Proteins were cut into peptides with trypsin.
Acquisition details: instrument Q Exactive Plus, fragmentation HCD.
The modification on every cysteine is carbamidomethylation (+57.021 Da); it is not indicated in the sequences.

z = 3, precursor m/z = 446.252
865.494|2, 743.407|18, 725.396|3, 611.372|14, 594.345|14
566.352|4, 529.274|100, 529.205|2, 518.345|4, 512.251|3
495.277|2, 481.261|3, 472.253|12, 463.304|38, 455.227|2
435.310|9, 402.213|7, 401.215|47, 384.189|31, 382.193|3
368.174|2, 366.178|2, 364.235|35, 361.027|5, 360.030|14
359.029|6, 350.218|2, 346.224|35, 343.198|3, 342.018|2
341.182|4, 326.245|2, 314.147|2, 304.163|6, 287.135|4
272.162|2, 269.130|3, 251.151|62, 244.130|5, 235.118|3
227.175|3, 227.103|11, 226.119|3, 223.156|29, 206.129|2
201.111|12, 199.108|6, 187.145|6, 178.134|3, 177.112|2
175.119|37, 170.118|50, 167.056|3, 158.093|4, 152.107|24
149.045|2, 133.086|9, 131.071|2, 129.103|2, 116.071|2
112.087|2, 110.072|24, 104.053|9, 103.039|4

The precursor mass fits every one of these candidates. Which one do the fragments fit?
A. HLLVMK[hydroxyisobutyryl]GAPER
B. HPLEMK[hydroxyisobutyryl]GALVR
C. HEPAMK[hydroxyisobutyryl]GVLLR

A fits best.

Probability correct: 90%
Marked peaks: 175.119 is y1; 304.163 is y2; 401.215 is y3; 201.111 is y3^2; 472.253 is y4; 529.274 is y5; 743.407 is y6; 251.151 is b2; 364.235 is b3; 463.304 is b4; 594.345 is b5; 865.494 is b7; 158.093 is y1-NH3; 287.135 is y2-NH3; 384.189 is y3-NH3; 455.227 is y4-NH3; 512.251 is y5-NH3; 725.396 is y6-H2O; 346.224 is b3-H2O; 223.156 is a2; 435.310 is a4; 566.352 is a5; 199.108 is int(PE-CO); 226.119 is int(GAP); 227.103 is int(PE); 227.175 is int(LL); 272.162 is int(K[hydroxyisobutyryl]G); 326.245 is int(LLV); 343.198 is int(K[hydroxyisobutyryl]GA); 104.053 is immonium M; 110.072 is immonium H; 112.087 is immonium R-NH3